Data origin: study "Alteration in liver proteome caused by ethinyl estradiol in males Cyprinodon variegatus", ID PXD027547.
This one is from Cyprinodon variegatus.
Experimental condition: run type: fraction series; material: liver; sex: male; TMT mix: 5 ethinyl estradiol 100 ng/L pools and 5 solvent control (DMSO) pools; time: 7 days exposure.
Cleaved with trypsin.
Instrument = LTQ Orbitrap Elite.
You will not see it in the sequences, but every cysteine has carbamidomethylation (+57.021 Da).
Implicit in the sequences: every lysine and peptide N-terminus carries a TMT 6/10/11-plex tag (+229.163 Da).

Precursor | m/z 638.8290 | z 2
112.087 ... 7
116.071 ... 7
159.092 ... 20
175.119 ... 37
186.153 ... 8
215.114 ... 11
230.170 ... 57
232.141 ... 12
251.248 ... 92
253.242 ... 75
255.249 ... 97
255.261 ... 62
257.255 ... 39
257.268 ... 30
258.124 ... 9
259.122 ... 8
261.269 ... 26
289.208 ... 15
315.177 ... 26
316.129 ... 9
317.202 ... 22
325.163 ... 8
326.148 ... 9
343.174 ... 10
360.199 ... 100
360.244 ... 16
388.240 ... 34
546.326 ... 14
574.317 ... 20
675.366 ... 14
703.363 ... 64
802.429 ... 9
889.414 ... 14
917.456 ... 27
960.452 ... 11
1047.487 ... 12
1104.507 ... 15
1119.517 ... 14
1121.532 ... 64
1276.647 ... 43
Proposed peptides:
#1 SAWEVDQGR	confident
Chemical formula: C52[13C]4H86N15[15N]O18
Calculated monoisotopic mass: 1275.6411 Da
Error: +1.9 ppm
Matched intensity: 48%
Bonds covered: 8 of 8
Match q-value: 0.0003
Source protein: Acyl-CoA dehydrogenase medium chain (A0A3Q2EBZ6)
Residues: 181-189
Fragment ions: 175.119: y1+, 232.141: y2+, 360.199: y3+, 889.414: y7+, 960.452: y8+, 317.202: b1+, 388.240: b2+, 574.317: b3+, 703.363: b4+, 802.429: b5+, 917.456: b6+, 215.114: y2-NH3+, 343.174: y3-NH3+, 289.208: a1+, 360.244: a2+, 546.326: a3+, 675.366: a4+, 1276.647: precursor+, 112.087: immonium R-NH3, 159.092: immonium W, 230.170: whole tag